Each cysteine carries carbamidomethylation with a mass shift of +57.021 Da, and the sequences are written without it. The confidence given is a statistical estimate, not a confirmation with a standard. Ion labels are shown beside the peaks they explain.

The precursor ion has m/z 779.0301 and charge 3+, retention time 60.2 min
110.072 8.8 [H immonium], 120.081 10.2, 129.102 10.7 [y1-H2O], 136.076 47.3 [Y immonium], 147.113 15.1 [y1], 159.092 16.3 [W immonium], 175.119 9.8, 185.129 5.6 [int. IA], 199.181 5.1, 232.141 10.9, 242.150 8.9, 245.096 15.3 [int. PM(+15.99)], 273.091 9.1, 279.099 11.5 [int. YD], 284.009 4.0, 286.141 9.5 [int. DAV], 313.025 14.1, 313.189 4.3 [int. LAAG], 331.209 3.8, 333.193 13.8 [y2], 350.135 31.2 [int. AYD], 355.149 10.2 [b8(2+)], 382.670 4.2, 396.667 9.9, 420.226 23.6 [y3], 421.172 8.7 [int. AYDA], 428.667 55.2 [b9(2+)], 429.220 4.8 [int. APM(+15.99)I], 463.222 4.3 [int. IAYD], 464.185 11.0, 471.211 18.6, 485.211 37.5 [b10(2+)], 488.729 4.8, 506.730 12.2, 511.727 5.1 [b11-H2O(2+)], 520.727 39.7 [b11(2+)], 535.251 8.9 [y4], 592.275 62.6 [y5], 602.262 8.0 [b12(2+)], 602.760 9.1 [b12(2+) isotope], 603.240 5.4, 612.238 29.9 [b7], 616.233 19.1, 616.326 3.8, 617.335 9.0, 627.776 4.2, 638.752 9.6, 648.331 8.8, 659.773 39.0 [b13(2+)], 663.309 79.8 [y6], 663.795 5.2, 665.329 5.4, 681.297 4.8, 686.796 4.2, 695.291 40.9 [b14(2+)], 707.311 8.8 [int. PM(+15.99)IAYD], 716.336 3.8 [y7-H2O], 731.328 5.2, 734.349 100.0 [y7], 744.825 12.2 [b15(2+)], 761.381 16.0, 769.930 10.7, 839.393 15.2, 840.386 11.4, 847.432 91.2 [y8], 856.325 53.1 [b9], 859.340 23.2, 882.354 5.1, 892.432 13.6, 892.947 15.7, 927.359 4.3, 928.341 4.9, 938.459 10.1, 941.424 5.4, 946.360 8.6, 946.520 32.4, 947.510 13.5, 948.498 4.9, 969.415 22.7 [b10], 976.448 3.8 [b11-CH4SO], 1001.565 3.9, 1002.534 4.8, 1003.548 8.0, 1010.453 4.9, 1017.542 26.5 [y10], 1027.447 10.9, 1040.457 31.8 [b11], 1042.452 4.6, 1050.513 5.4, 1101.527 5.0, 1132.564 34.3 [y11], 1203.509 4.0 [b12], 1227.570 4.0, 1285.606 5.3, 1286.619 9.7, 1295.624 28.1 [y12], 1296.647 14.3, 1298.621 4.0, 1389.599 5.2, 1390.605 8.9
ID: GSSGHDAPM(+15.99)IAYDAVLAAGDSWK
Match confidence: 0.99
PTMs: oxidation on M9 | Intensity explained: 68% | Backbone bonds with an ion: 16 of 22 | Taxon: Homo sapiens

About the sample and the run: Sample: Homo sapiens. Frag. method: HCD.